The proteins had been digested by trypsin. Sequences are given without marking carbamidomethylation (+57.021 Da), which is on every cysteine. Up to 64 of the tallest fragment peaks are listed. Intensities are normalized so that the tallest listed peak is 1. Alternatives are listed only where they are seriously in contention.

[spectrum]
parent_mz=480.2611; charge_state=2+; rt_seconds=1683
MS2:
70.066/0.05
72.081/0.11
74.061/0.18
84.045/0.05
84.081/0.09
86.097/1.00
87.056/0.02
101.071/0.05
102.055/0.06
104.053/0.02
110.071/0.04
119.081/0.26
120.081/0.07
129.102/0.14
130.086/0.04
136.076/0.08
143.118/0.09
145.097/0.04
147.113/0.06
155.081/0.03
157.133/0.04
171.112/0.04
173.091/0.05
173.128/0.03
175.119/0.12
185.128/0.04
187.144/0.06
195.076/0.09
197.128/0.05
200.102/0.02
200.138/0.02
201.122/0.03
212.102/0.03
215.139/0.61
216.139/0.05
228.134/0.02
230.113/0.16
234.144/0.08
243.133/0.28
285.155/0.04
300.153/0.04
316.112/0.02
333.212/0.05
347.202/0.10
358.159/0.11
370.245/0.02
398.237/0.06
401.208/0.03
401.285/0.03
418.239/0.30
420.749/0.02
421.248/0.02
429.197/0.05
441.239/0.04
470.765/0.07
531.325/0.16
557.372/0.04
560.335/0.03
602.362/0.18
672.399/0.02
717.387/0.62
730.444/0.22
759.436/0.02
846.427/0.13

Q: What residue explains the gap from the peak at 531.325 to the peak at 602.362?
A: The residue mass of alanine (A) is 71.037, which matches the gap of 71.037.

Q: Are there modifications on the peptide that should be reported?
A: No modifications to list.

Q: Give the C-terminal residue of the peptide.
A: That is arginine (R).

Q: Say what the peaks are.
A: imm(T) 74.061; imm(E-H2O) 84.045; imm(L/I) 86.097; imm(E) 102.055; internal AT-CO 145.097; internal AT-H2O 155.081; internal AL-CO 157.133; internal AT 173.091; y1 175.119; internal AL 185.128; a2 215.139; b2 243.133; internal DAL 300.153; internal EDA 316.112; y3 347.202; b3 358.159; y4 418.239; b4 429.197; y5 531.325; y6 602.362; y7 717.387; y8 846.427

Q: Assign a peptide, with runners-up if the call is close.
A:
#1 LEDALAATR [confident]

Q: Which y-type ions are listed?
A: y1, y3, y4, y5, y6, y7 and y8.

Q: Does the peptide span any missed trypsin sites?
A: No.